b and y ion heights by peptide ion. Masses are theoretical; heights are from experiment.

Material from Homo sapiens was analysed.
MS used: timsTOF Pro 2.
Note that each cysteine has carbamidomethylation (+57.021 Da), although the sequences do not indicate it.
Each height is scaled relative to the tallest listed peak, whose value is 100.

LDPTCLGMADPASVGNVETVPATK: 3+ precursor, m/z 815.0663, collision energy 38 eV
1329.581 <37%> (b13)
1201.642 <17%> (y12)
1114.610 <14%> (y11)
1074.459 <21%> (b10)
1015.542 <35%> (y10)
959.432 <22%> (b9)
958.520 <21%> (y9)
888.395 <19%> (b8)
844.477 <55%> (y8)
757.355 <23%> (b7)
745.409 <76%> (y7)
700.333 <33%> (b6)
685.370 <25%> (y14^2)
616.366 <24%> (y6)
601.325 <40%> (y12^2)
587.249 <27%> (b5)
515.319 <39%> (y5)
508.275 <49%> (y10^2)
479.764 <34%> (y9^2)
416.250 <100%> (y4)

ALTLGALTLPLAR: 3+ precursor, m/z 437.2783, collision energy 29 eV
911.567 <51%> (y9)
783.509 <55%> (y7)
670.425 <44%> (y6)
640.403 <45%> (b7)
569.377 <39%> (y5)
527.319 <61%> (b6)
456.293 <100%> (y4)
456.287 <45%> (y9^2)
456.282 <38%> (b5)
359.240 <73%> (y3)
286.176 <69%> (b3)

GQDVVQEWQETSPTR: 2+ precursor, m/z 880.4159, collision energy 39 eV
1574.745 <6%> (y13)
1360.649 <16%> (y11)
1300.580 <11%> (b11)
1261.581 <33%> (y10)
1199.533 <30%> (b10)
1133.522 <20%> (y9)
1070.490 <30%> (b9)
1004.480 <24%> (y8)
942.432 <29%> (b8)
818.400 <54%> (y7)
756.352 <23%> (b7)
690.342 <47%> (y6)
627.310 <100%> (b6)
561.299 <35%> (y5)
499.251 <9%> (b5)
460.251 <83%> (y4)
400.183 <54%> (b4)
373.219 <17%> (y3)
301.114 <32%> (b3)
276.167 <38%> (y2)

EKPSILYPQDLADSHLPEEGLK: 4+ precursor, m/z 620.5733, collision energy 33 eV
1308.679 <10%> (y12)
1195.595 <22%> (y11)
1063.044 <73%> (y19^2)
1009.531 <40%> (y9)
922.499 <46%> (y8)
906.444 <51%> (y16^2)
831.461 <54%> (b7)
824.912 <49%> (y15^2)
785.440 <12%> (y7)
776.386 <12%> (y14^2)
712.357 <33%> (y13^2)
672.356 <48%> (y6)
668.398 <55%> (b6)
654.843 <36%> (y12^2)
598.301 <74%> (y11^2)
575.304 <77%> (y5)
555.314 <38%> (b5)
446.261 <100%> (y4)
317.218 <65%> (y3)
260.197 <40%> (y2)
258.145 <57%> (b2)

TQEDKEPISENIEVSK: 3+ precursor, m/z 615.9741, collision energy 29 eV
1157.532 <35%> (b10)
1115.594 <12%> (y10)
1018.542 <66%> (y9)
941.457 <33%> (b8)
905.457 <67%> (y8)
828.373 <50%> (b7)
818.425 <93%> (y7)
808.904 <68%> (y14^2)
744.383 <54%> (y13^2)
731.321 <62%> (b6)
689.383 <60%> (y6)
636.291 <76%> (b11^2)
602.278 <52%> (b5)
575.340 <35%> (y5)
558.301 <70%> (y10^2)
453.232 <83%> (y8^2)
414.690 <100%> (b7^2)
359.156 <70%> (b3)
333.213 <57%> (y3)

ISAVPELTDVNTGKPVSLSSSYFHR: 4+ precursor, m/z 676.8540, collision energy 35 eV
1279.643 <15%> (y11)
1167.590 <31%> (y21^2)
1119.063 <52%> (y20^2)
1083.522 <25%> (y9)
1054.542 <31%> (y19^2)
998.000 <39%> (y18^2)
996.490 <20%> (y8)
947.476 <13%> (y17^2)
926.483 <15%> (b9)
889.963 <54%> (y16^2)
883.406 <19%> (y7)
840.429 <40%> (y15^2)
796.374 <18%> (y6)
732.883 <47%> (y13^2)
710.408 <26%> (b7)
709.342 <25%> (y5)
704.373 <39%> (y12^2)
640.325 <43%> (y11^2)
622.310 <100%> (y4)
459.246 <47%> (y3)
442.206 <55%> (y7^2)
272.160 <42%> (b3)